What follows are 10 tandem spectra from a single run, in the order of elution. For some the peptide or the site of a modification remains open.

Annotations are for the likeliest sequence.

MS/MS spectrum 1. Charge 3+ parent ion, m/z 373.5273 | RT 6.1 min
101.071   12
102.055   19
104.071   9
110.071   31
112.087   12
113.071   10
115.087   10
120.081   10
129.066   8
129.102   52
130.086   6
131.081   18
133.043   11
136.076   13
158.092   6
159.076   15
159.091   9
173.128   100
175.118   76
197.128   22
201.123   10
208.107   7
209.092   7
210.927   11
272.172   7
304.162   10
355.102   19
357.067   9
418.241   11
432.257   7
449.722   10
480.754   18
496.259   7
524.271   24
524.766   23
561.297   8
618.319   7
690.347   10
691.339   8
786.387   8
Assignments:
y1: 175.12
y8^2: 524.27
E immonium: 102.06
a2: 131.08
y7^2: 480.75
b2: 159.08
R-NH3 immonium: 112.09
y3: 418.24
W immonium: 159.09
y5: 618.32
y1-NH3: 158.09
Candidate sequences:
1) ASWRAEKDR (prob. 90%)
Modified residues: none
Cleavages seen: 5 of 8
Observed mass: 1117.560 Da

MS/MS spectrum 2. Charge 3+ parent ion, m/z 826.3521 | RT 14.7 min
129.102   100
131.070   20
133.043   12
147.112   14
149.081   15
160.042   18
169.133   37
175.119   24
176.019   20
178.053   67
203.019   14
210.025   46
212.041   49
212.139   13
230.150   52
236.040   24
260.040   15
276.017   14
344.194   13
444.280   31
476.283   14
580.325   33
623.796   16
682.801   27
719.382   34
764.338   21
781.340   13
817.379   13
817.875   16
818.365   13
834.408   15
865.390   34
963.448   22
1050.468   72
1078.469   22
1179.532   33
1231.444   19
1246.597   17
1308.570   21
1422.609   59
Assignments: no ion series assigned
Candidate sequences: not identified
Observed mass: 2476.034 Da

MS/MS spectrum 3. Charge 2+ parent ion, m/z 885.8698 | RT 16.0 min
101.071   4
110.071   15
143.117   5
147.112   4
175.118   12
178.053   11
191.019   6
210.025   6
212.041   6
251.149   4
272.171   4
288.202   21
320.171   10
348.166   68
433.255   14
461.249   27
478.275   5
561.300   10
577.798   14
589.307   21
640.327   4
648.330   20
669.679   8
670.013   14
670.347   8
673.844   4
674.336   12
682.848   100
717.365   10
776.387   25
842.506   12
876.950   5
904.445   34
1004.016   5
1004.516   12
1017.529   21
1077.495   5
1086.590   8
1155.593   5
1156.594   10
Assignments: no ion series assigned
Candidate sequences: unknown
Observed mass: 1769.725 Da

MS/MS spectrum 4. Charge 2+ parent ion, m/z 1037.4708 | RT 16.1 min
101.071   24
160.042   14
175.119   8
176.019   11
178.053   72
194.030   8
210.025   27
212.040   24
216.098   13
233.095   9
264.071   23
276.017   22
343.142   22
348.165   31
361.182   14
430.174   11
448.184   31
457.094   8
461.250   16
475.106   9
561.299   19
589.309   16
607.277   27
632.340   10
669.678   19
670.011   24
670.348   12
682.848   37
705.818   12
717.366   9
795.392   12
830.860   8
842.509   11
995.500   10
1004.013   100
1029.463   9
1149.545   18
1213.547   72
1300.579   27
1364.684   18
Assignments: no ion series assigned
Candidate sequences: no reliable match
Observed mass: 2072.927 Da

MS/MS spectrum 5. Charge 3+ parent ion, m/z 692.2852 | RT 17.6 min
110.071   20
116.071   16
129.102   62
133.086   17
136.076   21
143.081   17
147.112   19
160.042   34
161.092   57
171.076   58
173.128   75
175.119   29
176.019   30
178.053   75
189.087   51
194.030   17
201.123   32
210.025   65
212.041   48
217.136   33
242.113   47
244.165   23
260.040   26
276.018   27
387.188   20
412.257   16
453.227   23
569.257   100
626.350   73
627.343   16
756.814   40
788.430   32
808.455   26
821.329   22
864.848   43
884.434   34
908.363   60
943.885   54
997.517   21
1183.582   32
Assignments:
y10^2: 569.26
y16^2: 908.36
b2-H2O: 171.08
a2: 161.09
y17^2: 943.89
b2: 189.09
b3-H2O: 242.11
y15^2: 864.85
y13^2: 756.81
y1: 175.12
y3: 453.23
y14^2: 821.33
Candidate sequences:
1) TSASSEMEDGPSGRDDFMR (prob. 90%)
Modified residues: none
Cleavages seen: 8 of 18
Observed mass: 2073.834 Da

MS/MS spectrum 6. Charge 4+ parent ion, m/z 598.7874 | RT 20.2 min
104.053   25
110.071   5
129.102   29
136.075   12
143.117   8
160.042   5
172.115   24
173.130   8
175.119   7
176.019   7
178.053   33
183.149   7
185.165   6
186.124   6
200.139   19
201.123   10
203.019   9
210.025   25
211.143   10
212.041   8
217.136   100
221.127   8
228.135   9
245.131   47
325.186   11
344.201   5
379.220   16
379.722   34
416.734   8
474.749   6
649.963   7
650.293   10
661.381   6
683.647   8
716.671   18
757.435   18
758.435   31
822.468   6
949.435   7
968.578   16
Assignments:
a2: 217.14
b2: 245.13
M immonium: 104.05
y18^3: 716.67
b11-NH3^2: 650.29
y17^3: 683.65
y7^2: 416.73
y16^3: 649.96
y1: 175.12
b3: 344.20
Candidate sequences:
1) MLVTPENEDRMEDRLAETSR (prob. 90%)
Modified residues: none
Cleavages seen: 5 of 19
Observed mass: 2391.120 Da

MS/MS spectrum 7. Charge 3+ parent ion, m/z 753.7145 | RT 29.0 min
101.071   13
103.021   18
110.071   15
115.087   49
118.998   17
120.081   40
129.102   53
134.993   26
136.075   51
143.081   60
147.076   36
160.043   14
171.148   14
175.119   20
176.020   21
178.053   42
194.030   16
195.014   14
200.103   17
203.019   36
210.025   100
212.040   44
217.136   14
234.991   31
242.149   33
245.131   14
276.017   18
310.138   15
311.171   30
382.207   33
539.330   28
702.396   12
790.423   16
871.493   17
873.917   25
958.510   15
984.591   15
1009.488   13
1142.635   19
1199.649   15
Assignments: no ion series assigned
Candidate sequences: unassigned
Observed mass: 2258.122 Da

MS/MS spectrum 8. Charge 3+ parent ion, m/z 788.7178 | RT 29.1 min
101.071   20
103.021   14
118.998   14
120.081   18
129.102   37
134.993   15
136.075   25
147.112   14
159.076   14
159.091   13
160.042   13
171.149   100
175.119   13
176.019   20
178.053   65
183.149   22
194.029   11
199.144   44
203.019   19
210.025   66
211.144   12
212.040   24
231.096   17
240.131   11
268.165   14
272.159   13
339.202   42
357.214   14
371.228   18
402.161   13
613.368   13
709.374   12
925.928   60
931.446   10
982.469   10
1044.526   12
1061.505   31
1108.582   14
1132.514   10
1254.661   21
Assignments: no ion series assigned
Candidate sequences: unknown
Observed mass: 2363.132 Da

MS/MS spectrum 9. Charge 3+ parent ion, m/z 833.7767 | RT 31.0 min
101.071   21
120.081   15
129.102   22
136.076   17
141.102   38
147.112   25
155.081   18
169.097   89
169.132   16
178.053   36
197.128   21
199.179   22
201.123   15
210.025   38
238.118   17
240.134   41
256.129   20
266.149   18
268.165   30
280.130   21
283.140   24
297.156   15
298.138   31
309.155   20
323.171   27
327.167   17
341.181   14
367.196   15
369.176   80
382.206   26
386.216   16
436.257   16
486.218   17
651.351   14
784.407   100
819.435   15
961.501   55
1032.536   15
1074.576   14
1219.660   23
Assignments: no ion series assigned
Candidate sequences: unknown
Observed mass: 2498.308 Da

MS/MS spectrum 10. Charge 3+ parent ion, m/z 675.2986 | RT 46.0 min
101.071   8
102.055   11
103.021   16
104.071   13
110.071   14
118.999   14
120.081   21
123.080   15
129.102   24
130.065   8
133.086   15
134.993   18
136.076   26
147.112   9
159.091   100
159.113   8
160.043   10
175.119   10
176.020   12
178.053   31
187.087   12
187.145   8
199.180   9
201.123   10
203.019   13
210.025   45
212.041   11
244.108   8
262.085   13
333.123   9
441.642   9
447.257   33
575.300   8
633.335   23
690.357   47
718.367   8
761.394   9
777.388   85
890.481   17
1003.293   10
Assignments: no ion series assigned
Candidate sequences: none found
Observed mass: 2022.874 Da

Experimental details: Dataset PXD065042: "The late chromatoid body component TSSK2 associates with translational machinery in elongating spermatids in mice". Sample species: Mus musculus. The study asks what the late chromatoid body does in elongating mouse spermatids, by identifying proteins that interact with its marker kinase TSSK2. TSSK2 complexes were immunoprecipitated from adult mouse testis lysate in two replicates and compared with a control mouse IgG immunoprecipitation by LC-MS/MS. The sample: strain: C57BL/6; material: testis lysate; treatment: anti-TSSK2 immunoprecipitation; extract: co-immunoprecipitation on Protein G beads. The digestion used trypsin. Fragmentation by HCD; spectra measured on Q Exactive HF.